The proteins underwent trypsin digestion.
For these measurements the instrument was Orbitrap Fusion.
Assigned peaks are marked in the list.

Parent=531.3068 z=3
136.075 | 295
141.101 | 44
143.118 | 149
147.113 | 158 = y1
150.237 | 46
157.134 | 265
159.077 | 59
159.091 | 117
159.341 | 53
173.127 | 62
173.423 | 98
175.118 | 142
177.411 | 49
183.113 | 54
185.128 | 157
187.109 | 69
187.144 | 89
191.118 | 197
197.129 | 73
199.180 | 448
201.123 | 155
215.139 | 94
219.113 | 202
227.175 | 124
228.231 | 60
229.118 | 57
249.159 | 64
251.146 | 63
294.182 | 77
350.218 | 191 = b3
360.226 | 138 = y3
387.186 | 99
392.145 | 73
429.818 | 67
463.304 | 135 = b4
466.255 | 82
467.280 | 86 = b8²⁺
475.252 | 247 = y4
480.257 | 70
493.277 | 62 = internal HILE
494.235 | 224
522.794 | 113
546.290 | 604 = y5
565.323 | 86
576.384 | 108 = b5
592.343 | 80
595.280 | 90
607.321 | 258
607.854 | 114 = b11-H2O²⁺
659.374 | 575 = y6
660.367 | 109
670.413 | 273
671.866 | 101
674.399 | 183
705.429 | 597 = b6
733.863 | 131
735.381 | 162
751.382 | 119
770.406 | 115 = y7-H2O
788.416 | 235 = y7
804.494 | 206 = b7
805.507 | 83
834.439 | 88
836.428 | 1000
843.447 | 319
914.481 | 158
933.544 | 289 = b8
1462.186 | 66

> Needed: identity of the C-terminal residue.
Lysine (K)

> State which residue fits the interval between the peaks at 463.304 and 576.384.
That is a gap of 113.080, so it matches leucine or isoleucine (L/I) (residue mass 113.084).

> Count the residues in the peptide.
Length: 14 residues.

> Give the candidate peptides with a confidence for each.
VIHILEVELADNVK - confident

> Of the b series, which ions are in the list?
b3, b4, b5, b6, b7 and b8.

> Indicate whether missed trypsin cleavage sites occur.
Count: 0.